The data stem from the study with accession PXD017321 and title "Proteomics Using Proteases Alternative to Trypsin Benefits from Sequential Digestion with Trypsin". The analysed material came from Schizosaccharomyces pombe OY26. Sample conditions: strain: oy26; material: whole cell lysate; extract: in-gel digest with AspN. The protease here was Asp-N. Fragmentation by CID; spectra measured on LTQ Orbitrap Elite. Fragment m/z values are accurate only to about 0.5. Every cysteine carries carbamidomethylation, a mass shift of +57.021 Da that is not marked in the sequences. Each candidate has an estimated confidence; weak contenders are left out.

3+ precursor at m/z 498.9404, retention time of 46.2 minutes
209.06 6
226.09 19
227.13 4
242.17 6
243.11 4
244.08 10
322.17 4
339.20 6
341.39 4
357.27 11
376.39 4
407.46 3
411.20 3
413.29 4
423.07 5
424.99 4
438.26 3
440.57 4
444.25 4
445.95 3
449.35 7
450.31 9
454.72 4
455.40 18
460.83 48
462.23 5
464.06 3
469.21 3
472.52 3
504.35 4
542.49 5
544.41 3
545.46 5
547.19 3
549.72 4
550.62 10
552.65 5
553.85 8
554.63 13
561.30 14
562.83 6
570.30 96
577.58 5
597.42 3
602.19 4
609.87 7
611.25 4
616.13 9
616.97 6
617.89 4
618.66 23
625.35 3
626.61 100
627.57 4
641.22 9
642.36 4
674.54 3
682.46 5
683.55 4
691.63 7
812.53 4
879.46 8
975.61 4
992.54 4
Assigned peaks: b2-H2O = 226.09 | y2-H2O = 242.17 | b2 = 244.08 | b3-H2O = 339.20 | b3 = 357.27 | b11^3 = 455.40 | y11^3 = 460.83 | b9^2 = 554.63 | y9-NH3^2 or y9-H2O^2 = 561.30 | y9^2 = 570.30 | b10^2 = 618.66 | y10^2 = 626.61 | y7 = 812.53 | y8 = 975.61
Match: DKIYYNRPGKQL - very strong, 99%
Modifications: none; Error: +0.2 ppm; Backbone bonds with an ion: 8 of 11; Measured neutral mass: 1493.799 Da; Order not shown by the fragments: N6-G9